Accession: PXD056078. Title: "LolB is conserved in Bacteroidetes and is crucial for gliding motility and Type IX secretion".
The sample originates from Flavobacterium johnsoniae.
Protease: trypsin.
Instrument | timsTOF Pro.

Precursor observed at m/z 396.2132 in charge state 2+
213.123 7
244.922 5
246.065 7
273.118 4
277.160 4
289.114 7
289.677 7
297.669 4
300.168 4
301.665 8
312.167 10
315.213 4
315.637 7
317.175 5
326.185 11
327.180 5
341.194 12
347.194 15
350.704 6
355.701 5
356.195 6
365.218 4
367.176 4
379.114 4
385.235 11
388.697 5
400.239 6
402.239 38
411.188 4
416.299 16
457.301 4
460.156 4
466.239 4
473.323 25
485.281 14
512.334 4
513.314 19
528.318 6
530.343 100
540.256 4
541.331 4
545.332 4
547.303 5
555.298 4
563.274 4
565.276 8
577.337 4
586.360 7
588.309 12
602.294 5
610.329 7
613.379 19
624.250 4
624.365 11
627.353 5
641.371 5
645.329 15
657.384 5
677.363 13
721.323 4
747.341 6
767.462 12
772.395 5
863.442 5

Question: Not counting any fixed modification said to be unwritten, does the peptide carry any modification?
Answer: Yes. Modification entry: oxidation on M2.

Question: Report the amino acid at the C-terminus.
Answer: Residue: lysine (K).

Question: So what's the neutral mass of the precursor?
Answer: Using (m/z − 1.00728) × 2, the mass is 790.412 Da.

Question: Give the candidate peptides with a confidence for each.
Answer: NM(+15.99)GGLRK, high, 95%

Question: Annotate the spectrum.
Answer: y3 at 416.30, y4 at 473.32, y5-NH3 at 513.31, y5 at 530.34, y6-CH4SO at 613.38, y6 at 677.36

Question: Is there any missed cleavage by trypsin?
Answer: Uncut after R6; total 1.

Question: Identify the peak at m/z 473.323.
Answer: That's y4 at m/z 473.323, in other words the last 4 residues (GLRK), charge 1+.

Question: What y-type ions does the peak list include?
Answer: y3, y4, y5 and y6.

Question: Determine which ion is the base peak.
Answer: The peak at m/z 530.343 is y5: the last 5 residues (GGLRK), charge 1+.